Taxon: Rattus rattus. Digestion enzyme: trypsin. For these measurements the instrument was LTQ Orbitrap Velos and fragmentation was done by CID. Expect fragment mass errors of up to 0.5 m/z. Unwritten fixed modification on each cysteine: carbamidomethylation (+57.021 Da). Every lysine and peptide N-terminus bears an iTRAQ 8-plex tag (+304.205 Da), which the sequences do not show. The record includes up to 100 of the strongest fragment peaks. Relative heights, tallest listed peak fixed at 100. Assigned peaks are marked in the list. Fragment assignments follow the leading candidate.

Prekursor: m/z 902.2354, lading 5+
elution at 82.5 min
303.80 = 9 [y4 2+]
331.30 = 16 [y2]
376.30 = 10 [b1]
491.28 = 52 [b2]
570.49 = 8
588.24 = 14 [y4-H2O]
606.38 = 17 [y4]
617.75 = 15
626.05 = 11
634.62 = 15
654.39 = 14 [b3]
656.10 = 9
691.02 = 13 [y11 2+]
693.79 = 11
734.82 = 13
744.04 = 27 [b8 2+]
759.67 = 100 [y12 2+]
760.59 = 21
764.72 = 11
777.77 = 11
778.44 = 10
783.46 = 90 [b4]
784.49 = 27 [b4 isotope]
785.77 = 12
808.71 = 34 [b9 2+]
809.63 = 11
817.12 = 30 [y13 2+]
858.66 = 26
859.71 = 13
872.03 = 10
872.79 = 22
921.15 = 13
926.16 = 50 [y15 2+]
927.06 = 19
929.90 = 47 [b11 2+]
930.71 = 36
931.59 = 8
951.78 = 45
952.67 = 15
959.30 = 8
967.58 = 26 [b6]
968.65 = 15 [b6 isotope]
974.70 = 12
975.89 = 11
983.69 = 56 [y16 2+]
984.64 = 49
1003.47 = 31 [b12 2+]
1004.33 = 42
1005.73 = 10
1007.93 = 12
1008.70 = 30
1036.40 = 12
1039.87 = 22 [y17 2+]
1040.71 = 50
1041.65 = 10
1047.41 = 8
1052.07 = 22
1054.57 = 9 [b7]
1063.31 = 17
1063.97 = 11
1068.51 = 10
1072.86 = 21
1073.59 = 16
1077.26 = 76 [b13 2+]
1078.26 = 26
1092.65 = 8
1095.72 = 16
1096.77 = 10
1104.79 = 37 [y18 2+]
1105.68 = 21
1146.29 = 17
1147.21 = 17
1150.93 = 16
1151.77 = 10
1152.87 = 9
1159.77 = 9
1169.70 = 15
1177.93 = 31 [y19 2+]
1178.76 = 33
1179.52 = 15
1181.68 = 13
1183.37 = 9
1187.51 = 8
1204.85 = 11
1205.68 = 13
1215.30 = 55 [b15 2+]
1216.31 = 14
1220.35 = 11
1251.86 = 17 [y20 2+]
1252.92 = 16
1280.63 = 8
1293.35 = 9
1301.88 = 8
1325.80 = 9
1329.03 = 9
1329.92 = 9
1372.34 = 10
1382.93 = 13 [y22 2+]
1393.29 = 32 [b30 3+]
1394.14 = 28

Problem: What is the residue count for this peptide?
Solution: A total of 32 residues.

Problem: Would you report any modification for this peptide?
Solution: Affirmative: oxidation on M19.

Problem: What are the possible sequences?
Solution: ADYEIASKEQDFFFELDAM(+15.99)DHLQSFIADCDRR [99%]